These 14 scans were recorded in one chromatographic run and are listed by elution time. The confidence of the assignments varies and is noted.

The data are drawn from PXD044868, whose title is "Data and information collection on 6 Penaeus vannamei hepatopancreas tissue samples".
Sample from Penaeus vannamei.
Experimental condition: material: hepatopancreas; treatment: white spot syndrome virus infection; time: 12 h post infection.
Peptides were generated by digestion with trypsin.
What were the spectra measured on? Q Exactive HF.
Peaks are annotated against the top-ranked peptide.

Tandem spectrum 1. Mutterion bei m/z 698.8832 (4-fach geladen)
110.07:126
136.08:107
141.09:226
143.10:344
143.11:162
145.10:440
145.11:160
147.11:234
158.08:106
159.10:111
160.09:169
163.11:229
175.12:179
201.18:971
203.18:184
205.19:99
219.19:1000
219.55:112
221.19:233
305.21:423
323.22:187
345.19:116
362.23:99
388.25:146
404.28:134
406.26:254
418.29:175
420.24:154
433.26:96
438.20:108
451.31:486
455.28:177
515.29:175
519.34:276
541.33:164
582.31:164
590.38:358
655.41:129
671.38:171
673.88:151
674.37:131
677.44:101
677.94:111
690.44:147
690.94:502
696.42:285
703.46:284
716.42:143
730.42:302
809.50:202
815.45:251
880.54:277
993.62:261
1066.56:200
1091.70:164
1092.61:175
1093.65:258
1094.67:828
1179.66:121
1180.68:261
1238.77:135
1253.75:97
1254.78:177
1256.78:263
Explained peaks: 175.12 (y1 +R), 345.19 (y3 +P(ox)G), 515.29 (y5 +GL), 671.38 (y7 +GV), 1066.56 (y11), 582.31 (y12 2+ +P), 420.24 (b1 +(itraq8)-D), 455.28 (b3 2+ +GK(itraq8)), 673.88 (b8 2+), 730.42 (b9 2+ +L), 815.45 (b11 2+ +P(ox)G)
Candidate sequences:
  (itraq8)-DGK(itraq8)P(ox)GPP(ox)GLP(ox)GPP(ox)GPQGVGLP(ox)GR - 0.30
Observed mass: 2791.504 Da

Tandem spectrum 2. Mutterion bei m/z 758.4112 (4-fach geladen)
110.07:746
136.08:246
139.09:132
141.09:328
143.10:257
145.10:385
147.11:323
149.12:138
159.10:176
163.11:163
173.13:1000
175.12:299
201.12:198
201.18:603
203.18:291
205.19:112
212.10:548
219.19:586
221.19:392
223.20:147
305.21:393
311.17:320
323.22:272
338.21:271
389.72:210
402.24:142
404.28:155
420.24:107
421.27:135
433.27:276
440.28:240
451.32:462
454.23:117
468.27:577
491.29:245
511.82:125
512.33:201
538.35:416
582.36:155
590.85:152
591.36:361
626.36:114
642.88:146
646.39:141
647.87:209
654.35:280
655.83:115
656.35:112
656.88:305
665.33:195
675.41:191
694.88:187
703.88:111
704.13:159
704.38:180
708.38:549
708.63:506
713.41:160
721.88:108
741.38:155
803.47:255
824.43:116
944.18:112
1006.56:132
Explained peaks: 451.32 (y1 +K(itraq8)), 538.35 (y2 +S), 675.41 (y3 +H), 338.21 (y3 2+), 803.47 (y5 +GA), 402.24 (y5 2+), 694.88 (y12 2+), 110.07 (imm(H)), 136.08 (imm(Y))
Candidate sequences:
  (itraq8)-TVPNVYINGEHLGGADATIGAHSK(itraq8) selected as M+1 - 0.25
  (itraq8)-TVPNVYIN(deam)GEHLGGADATIGAHSK(itraq8) - 0.25
Observed mass: 3029.616 Da (M+1 peak)

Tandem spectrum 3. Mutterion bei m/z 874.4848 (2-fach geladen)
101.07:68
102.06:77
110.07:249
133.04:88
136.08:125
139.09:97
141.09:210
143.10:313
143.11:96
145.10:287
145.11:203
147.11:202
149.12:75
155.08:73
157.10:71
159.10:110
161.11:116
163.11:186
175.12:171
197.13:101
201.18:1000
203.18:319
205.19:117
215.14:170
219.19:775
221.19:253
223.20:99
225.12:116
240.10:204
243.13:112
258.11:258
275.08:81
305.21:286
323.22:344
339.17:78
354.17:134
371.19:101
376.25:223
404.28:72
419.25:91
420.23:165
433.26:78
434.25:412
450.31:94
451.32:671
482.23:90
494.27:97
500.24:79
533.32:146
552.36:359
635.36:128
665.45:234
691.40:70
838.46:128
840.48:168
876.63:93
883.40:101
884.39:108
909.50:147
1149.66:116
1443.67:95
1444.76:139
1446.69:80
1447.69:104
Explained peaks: 451.32 (y1 +K(itraq8)), 552.36 (y2 +T), 665.45 (y3 +I), 1149.66 (y7), 243.13 (b2 +EI), 500.24 (b4 +EQ), 225.12 (b2-H2O), 354.17 (b3-H2O), 482.23 (b4-H2O), 102.06 (a1), 215.14 (a2), 101.07 (imm(Q)), 133.04 (imm(C(cam)))
Candidate sequences:
  EIEQVC(cam)NPIITK(itraq8) - 0.99
Modifications: carbamidomethylation on C6 and an iTRAQ 8-plex tag on K12
Precursor error: +3.3 ppm
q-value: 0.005
Observed mass: 1746.955 Da
Order not shown by the fragments: E1-I2, E3-Q4, C6-I9

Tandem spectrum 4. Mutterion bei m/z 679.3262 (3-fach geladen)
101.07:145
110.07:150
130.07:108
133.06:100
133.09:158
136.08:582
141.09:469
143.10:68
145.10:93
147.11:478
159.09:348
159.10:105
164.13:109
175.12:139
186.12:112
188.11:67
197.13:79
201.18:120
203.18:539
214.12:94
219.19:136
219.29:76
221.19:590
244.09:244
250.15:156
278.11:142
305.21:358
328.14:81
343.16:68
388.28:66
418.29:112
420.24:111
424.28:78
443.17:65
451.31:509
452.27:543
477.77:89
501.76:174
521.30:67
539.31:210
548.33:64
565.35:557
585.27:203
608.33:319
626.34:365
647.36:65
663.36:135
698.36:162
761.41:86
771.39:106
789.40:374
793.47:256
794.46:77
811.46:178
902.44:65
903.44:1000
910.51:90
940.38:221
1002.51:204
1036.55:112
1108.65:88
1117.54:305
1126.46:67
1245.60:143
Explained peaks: 175.12 (y1 +R), 585.27 (y5), 698.36 (y6 +L), 811.46 (y7 +I), 910.51 (y8 +V), 420.24 (b1 +(itraq8)-D), 940.38 (b5), 1126.46 (b6 +W), 110.07 (imm(H)), 159.09 (imm(W))
Candidate sequences:
  (itraq8)-DC(pam)GC(cam)EWVILGHSER - 0.40
Observed mass: 2034.957 Da

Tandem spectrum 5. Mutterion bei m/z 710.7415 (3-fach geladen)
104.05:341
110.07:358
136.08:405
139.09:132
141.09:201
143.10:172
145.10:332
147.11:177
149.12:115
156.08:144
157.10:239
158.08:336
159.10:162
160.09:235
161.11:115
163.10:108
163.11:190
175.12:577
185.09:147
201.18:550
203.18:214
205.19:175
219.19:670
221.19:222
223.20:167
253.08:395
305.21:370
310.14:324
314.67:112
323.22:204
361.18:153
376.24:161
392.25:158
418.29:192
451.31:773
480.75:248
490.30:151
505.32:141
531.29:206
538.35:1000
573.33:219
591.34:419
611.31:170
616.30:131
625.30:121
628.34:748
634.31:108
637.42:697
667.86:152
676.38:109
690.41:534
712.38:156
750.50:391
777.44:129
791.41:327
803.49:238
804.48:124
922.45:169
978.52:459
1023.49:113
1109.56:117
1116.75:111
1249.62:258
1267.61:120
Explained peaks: 451.31 (y1 +K(itraq8)), 538.35 (y2 +S), 637.42 (y3 +V), 750.50 (y4 +L), 392.25 (b1 +(itraq8)-S), 505.32 (b2 +L), 676.38 (b5 +GGG), 777.44 (b6 +T), 978.52 (b9 +GSG), 1109.56 (b10 +M), 1267.61 (b12 +GT), 1249.62 (b12-H2O), 104.05 (imm(M))
Candidate sequences:
  (itraq8)-SLGGGTGSGMGTLLVSK(itraq8) - 0.99
Modifications: an iTRAQ 8-plex tag on the N-terminus and an iTRAQ 8-plex tag on K17
Precursor error: +2.4 ppm
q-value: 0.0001
Observed mass: 2129.203 Da
Order not shown by the fragments: G7-G9, G11-T12

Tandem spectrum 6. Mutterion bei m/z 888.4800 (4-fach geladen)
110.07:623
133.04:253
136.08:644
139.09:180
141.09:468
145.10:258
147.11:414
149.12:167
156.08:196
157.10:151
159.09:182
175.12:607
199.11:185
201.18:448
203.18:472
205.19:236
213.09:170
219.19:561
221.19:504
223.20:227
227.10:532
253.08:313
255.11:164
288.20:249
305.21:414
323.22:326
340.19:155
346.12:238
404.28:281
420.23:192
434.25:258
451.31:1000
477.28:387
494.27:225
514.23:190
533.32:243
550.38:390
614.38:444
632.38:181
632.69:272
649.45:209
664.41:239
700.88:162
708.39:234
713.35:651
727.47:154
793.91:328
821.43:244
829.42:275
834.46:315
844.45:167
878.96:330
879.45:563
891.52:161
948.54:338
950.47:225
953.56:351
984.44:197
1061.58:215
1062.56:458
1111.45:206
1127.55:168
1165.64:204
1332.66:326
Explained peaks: 451.31 (y1 +K(itraq8)), 614.38 (y2 +Y), 727.47 (y3 +I), 953.56 (y5 +PE), 477.28 (y5 2+), 1165.64 (y7 +PD), 664.41 (b6 2+), 891.52 (b10 2+), 948.54 (b11 2+ +N), 632.69 (b11 3+), 1061.58 (b13 2+ +PE), 340.19 (internal PEI), 110.07 (imm(H)), 136.08 (imm(Y)), 159.09 (imm(W))
Candidate sequences:
  (itraq8)-K(itraq8)GPWIHPEIDNPEYTPDPEIYK(itraq8) - 0.90
Modifications: an iTRAQ 8-plex tag on the N-terminus, an iTRAQ 8-plex tag on K1 and an iTRAQ 8-plex tag on K22
Precursor error: -0.1 ppm
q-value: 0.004
Observed mass: 3549.891 Da
Order not shown by the fragments: K1-H6, P7-D10, P12-E13, Y14-T15, P16-D17, P18-E19

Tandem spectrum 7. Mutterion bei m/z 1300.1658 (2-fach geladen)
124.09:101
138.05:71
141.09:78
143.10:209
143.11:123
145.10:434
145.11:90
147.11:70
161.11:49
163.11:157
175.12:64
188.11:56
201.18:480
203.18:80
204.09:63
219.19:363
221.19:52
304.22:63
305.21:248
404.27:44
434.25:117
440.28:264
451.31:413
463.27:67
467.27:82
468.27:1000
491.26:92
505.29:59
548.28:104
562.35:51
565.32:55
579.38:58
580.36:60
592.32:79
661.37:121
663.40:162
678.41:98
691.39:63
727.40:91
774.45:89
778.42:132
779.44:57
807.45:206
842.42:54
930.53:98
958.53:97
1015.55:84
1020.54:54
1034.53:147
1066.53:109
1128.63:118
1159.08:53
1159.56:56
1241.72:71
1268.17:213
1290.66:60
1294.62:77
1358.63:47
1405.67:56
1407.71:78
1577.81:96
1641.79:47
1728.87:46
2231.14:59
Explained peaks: no ion series assigned
Candidate sequences: unidentified
Observed mass: 2598.317 Da

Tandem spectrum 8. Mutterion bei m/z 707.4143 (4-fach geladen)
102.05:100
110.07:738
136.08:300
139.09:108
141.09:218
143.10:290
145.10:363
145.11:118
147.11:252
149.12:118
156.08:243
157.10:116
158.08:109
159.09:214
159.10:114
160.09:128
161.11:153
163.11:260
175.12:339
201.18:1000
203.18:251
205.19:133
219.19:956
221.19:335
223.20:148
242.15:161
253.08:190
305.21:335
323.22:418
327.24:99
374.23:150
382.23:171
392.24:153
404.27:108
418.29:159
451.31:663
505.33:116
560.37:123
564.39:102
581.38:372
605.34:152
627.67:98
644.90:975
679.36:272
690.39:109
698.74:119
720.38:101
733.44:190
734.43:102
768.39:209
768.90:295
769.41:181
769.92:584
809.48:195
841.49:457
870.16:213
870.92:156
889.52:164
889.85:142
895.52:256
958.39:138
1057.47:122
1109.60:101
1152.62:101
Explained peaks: 451.31 (y1 +K(itraq8)), 564.39 (y2 +I), 644.90 (y8 2+), 698.74 (y12 3+), 392.24 (b1 +(itraq8)-S), 505.33 (b2 +L), 733.44 (b4 +LD), 769.92 (b8 2+), 627.67 (b10 3+ +WR), 102.05 (imm(E)), 159.09 (imm(W)), 305.21 (intact tag)
Candidate sequences:
  (itraq8)-SLLDEEK(itraq8)DWRPAITIK(itraq8) - 0.80
Observed mass: 2825.628 Da

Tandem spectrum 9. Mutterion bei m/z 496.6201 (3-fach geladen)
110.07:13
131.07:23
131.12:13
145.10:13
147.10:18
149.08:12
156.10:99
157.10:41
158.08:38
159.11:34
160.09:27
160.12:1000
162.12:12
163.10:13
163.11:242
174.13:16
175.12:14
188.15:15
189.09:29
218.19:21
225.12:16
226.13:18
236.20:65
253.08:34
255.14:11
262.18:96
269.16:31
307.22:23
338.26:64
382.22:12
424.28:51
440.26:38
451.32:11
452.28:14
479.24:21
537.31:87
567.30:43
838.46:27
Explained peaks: 175.12 (y1 +R), 440.26 (y4 +PAP), 537.31 (y5 +P), 269.16 (y5 2+), 452.28 (b1 +(itraq8)-F), 567.30 (b2 +D), 838.46 (b5 +LTG), 255.14 (y2-NH3), 424.28 (a1)
Candidate sequences:
  (itraq8)-FDLTGIPPAPR - 0.80
Observed mass: 1486.838 Da

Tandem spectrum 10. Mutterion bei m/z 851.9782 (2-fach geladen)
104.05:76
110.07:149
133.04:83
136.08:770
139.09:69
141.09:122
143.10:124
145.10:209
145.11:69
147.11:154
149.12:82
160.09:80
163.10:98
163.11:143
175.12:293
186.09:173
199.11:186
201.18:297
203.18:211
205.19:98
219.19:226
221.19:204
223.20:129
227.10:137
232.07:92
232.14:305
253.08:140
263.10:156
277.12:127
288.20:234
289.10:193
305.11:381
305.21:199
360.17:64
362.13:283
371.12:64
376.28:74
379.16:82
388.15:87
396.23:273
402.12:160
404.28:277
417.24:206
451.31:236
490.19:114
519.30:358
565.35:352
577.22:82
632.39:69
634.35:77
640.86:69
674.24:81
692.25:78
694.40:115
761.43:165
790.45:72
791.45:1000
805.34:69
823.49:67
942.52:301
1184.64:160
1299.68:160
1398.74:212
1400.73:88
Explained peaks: 175.12 (y1 +R), 288.20 (y2 +I), 417.24 (y3 +E), 942.52 (y8), 1184.64 (y10 +LE), 1299.68 (y11 +D), 404.28 (b1 +(itraq8)-V), 519.30 (b2 +D), 632.39 (b3 +L), 761.43 (b4 +E), 376.28 (a1)
Candidate sequences:
  (itraq8)-VDLEPTVIDEIR - 0.99
Modifications: an iTRAQ 8-plex tag on the N-terminus
Precursor error: -2.2 ppm
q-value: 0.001
Observed mass: 1701.942 Da
Order not shown by the fragments: P5-D9

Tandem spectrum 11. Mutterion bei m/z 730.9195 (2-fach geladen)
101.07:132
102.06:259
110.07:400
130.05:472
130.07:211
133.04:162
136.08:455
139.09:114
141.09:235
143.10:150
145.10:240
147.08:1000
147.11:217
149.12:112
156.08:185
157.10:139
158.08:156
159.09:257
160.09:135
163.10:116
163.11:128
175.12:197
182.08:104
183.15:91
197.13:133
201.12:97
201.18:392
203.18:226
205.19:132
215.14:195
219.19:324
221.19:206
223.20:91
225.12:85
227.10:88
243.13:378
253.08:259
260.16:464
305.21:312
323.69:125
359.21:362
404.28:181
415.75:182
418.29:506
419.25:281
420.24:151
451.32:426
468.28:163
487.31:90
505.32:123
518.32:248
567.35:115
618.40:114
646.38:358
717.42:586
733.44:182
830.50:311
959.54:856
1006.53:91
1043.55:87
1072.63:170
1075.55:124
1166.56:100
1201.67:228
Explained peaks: 147.08 (y1 +Q), 260.16 (y2 +L), 419.25 (b1 +(itraq8)-N), 518.32 (b2 +V), 646.38 (b3 +Q), 717.42 (b4 +A), 830.50 (b5 +L), 959.54 (b6 +E), 1072.63 (b7 +I), 1201.67 (b8 +E), 130.05 (y1-NH3), 243.13 (y2-NH3), 101.07 (imm(Q)), 102.06 (imm(E))
Candidate sequences:
  (itraq8)-NVQALEIELQ - 0.99
Modifications: an iTRAQ 8-plex tag on the N-terminus
Precursor error: +3.8 ppm
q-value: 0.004
Protein match: Keratin, type I cytoskeletal 10 (KRT10, P13645)
Observed mass: 1459.824 Da
Order not shown by the fragments: none

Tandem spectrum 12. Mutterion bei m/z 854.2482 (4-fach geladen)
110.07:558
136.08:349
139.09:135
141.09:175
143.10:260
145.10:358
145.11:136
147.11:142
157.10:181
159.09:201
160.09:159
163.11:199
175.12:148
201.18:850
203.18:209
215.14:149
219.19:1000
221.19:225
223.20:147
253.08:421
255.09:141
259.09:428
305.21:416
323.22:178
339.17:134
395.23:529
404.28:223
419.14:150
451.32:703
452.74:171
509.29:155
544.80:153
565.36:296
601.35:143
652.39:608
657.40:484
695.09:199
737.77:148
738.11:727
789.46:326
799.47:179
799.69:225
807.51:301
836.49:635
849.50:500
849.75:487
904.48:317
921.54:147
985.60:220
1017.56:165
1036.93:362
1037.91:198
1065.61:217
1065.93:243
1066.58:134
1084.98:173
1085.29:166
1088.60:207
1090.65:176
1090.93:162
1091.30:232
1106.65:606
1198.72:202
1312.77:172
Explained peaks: 451.32 (y1 +K(itraq8)), 565.36 (y2 +N), 652.39 (y3 +S), 789.46 (y4 +H), 395.23 (y4 2+), 904.48 (y5 +D), 452.74 (y5 2+), 1017.56 (y6 +L), 509.29 (y6 2+), 1088.60 (y7 +A), 544.80 (y7 2+), 601.35 (y8 2+ +I), 807.51 (b6 2+), 985.60 (b9 2+ +INE), 657.40 (b9 3+), 695.09 (b10 3+ +L), 1106.65 (b11 2+ +E), 738.11 (b11 3+), 1198.72 (b13 2+ +IA), 799.47 (b13 3+), 1312.77 (b15 2+ +LD), 849.50 (parent-H2O 4+), 849.75 (parent-NH3 4+), 110.07 (imm(H))
Candidate sequences:
  (itraq8)-K(itraq8)K(itraq8)LESDINELEIALDHSNK(itraq8) selected as M+1 - 0.99
Modifications: an iTRAQ 8-plex tag on the N-terminus, an iTRAQ 8-plex tag on K1, an iTRAQ 8-plex tag on K2 and an iTRAQ 8-plex tag on K19
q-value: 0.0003
Observed mass: 3412.964 Da (M+1 peak)
Order not shown by the fragments: K1-D6, I7-E9

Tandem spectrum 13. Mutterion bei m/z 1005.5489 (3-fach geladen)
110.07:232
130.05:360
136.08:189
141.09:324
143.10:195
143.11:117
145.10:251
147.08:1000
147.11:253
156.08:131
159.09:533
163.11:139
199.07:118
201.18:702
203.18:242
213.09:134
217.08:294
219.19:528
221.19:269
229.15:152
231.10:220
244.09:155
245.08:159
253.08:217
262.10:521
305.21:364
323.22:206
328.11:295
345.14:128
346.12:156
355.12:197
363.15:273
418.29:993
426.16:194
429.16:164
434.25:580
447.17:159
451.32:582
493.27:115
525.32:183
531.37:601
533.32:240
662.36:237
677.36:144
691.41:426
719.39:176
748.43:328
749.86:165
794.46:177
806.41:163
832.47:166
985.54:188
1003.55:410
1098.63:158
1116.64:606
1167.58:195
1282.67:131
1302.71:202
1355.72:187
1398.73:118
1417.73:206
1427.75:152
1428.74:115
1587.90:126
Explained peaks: 451.32 (y1 +K(itraq8)), 525.32 (y6 2+), 1587.90 (y11), 794.46 (y11 2+), 434.25 (b1 +(itraq8)-E), 533.32 (b2 +V), 662.36 (b3 +E), 719.39 (b4 +G), 832.47 (b5 +I), 1167.58 (b8 +GYD), 1427.75 (b10 +FI), 1282.67 (b20 2+), 136.08 (imm(Y))
Candidate sequences:
  (itraq8)-EVEGIGYDFIPNVLDRDLVDK(itraq8) - 0.90
Modifications: an iTRAQ 8-plex tag on the N-terminus and an iTRAQ 8-plex tag on K21
Precursor error: +0.9 ppm
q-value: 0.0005
Protein match: Cystathionine beta-synthase (C7M84_021871, A0A3R7PF73)
Observed mass: 3013.625 Da
Order not shown by the fragments: G6-D8, F9-I10, P11-D15, R16-D20

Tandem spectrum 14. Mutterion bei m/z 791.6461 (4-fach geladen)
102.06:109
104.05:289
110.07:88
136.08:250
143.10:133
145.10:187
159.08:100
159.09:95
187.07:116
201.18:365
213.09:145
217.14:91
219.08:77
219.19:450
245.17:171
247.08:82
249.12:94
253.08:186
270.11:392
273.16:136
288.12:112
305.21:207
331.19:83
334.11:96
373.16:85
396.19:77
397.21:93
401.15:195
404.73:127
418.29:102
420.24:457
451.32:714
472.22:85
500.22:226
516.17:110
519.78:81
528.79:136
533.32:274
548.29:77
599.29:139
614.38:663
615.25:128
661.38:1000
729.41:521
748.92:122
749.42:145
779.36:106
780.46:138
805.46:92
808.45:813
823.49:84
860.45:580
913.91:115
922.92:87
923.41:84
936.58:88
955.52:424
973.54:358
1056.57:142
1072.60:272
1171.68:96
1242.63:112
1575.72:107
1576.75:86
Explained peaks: 451.32 (y1 +K(itraq8)), 614.38 (y2 +Y), 729.41 (y3 +D), 860.45 (y4 +M), 973.54 (y5 +L), 1072.60 (y6 +V), 1171.68 (y7 +V), 420.24 (b1 +(itraq8)-D), 533.32 (b2 +L), 661.38 (b3 +Q), 808.45 (b4 +F), 955.52 (b5 +F), 1056.57 (b6 +T), 1242.63 (b8 +GE), 1575.72 (b11 +SMD), 159.08 (internal TG), 187.07 (internal GE), 213.09 (internal DP), 219.08 (internal SM), 247.08 (internal MD), 249.12 (internal FT), 270.11 (internal PDG), 288.12 (internal TGE), 334.11 (internal SMD), 396.19 (internal FFT), 102.06 (imm(E)), 104.05 (imm(M)), 136.08 (imm(Y)), 305.21 (intact tag)
Candidate sequences:
  (itraq8)-DLQFFTGESMDPDGM(ox)VVLMDYK(itraq8) selected as M+1 - 0.65
  (itraq8)-DLQFFTGESM(ox)DPDGMVVLMDYK(itraq8) selected as M+1 - 0.15
  (itraq8)-DLQFFTGESMDP(ox)DGMVVLMDYK(itraq8) selected as M+1 - 0.10
Observed mass: 3162.555 Da (M+1 peak)